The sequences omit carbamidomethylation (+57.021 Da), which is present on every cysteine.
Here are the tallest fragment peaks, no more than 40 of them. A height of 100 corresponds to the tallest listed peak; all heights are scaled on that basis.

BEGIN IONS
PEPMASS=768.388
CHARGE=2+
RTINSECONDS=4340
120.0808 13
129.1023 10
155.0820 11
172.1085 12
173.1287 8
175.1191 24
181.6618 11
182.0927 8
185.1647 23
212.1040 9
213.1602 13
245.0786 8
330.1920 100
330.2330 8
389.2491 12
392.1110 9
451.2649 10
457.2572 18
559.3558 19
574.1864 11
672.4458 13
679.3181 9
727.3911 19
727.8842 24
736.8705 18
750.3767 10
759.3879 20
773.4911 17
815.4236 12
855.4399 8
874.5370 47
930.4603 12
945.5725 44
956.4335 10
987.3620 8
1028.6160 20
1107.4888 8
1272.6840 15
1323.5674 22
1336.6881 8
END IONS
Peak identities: 172.1085 a2, 175.1191 y1, 182.0927 b2-H2O, 389.2491 y3, 392.1110 internal-DEM(ox), 559.3558 y5, 574.1864 b5-NH3, 672.4458 y6, 759.3879 precursor-H2O++, 773.4911 y7, 874.5370 y8, 945.5725 y9, 1028.6160 y10-CH4SO, 1272.6840 y12-CH4SO, 1336.6881 y12
Assignment: QADEM(ox)ATTIAVLTR (confident, 99%)
Theoretical neutral mass: 1534.7661 Da
Matched intensity: 41%
Precursor neutral mass: 1534.761 Da

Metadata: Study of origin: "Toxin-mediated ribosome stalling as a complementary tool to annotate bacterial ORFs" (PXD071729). The sample analysed here came from Mycobacterium tuberculosis H37Rv. Proteins were subjected to digestion with trypsin. Spectra from Orbitrap Eclipse.